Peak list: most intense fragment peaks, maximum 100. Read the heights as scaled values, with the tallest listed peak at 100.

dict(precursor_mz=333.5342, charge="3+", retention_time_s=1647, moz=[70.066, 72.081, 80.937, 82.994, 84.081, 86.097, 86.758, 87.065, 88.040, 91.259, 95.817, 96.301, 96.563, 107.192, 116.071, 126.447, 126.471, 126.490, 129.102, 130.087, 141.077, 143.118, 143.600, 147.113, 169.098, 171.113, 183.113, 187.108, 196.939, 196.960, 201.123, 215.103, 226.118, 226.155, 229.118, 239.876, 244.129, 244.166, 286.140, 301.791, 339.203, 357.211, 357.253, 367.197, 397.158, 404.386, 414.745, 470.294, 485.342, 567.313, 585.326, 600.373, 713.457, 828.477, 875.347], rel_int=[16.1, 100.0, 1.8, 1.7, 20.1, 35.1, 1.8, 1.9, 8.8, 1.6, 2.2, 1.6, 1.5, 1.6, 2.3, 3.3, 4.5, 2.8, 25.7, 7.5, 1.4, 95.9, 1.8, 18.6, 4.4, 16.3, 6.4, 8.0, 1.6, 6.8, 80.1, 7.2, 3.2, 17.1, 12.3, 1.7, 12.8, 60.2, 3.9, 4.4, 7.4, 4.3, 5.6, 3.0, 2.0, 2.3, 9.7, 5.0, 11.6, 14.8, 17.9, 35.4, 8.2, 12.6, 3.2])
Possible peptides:
- AVDLDKLPK (99%)
Modifications: none | Elemental formula: C45H79N11O14 | Monoisotopic mass: 997.5808 Da | Error: -0.0 ppm | Share of listed intensity explained: 85% | Cleavages seen: 7 of 8 | Source protein: Uncharacterized protein (SMACR_02079, A0A8S8ZK81) | Protein's organism: Sordaria macrospora | Stretches of unproven order: A1-V2
Assigned peaks:
- 70.066: imm(P)
- 72.081: imm(V)
- 84.081: imm(K-NH3)
- 86.097: imm(L/I)
- 88.040: imm(D)
- 129.102: y(1)-H2O
- 130.087: y(1)-NH3
- 143.118: a(2)
- 147.113: y(1)
- 171.113: b(2)
- 187.108: int(VD-CO)
- 201.123: int(DL-CO)
- 215.103: int(VD)
- 226.155: y(2)-H2O
- 229.118: int(DL)
- 244.129: int(DK)
- 244.166: y(2)
- 286.140: b(3)
- 357.211: int(LDK)
- 357.253: y(3)
- 414.745: y(7)++
- 470.294: int(LDKL)
- 485.342: y(4)
- 600.373: y(5)
- 713.457: y(6)
- 828.477: y(7)

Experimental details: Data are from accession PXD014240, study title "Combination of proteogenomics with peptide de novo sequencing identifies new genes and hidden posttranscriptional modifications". organism=Sordaria macrospora. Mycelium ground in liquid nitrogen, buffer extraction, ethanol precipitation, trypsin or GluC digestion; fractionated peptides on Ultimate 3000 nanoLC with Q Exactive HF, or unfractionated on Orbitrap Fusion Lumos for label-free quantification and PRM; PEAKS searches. Sample details: strain: R19027 (wild type); genotype: wild type; genome: PRJNA391581; material: mycelium; time: 7 days; medium: BMM liquid medium; method: trypsin digestion, pH 8. Proteins were cut into peptides with trypsin.